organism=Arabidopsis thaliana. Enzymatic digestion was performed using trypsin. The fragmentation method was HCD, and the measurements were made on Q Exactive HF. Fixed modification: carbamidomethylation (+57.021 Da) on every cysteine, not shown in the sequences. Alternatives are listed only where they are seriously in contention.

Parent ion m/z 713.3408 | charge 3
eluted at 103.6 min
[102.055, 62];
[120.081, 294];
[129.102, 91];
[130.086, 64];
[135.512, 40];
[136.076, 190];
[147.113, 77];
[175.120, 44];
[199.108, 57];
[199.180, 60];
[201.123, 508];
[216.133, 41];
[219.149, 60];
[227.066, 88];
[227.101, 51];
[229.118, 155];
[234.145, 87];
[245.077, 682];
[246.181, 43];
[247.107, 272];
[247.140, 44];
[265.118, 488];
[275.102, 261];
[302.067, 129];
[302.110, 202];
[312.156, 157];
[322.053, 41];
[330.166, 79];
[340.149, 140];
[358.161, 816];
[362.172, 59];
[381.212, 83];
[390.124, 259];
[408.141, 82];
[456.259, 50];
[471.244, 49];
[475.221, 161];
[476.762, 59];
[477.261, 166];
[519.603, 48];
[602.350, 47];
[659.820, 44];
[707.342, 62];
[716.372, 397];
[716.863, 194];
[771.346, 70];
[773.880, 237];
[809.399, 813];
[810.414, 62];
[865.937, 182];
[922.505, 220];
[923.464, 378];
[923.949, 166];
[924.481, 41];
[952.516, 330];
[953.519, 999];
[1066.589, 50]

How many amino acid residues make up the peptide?
18 residues.

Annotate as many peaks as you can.
147.113 [y1 +K], 234.145 [y2 +S], 381.212 [y3 +F], 771.346 [y7], 659.820 [y11^2], 716.372 [y12^2 +L], 773.880 [y13^2 +D], 809.399 [y14^2 +A], 865.937 [y15^2 +I], 923.464 [y16^2 +D], 408.141 [b3 +EYD], 129.102 [y1-18], 130.086 [y1-17], 216.133 [y2-18], 275.102 [b2-18], 390.124 [b3-18], 102.055 [a1], 265.118 [a2], 707.342 [prec-18^3], 456.259 [internal-ADLR], 120.081 [imm. F], 136.076 [imm. Y]

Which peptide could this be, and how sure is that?
EYDIADLRPFFSSTDFSK (prob. 99%)

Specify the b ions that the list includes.
b3.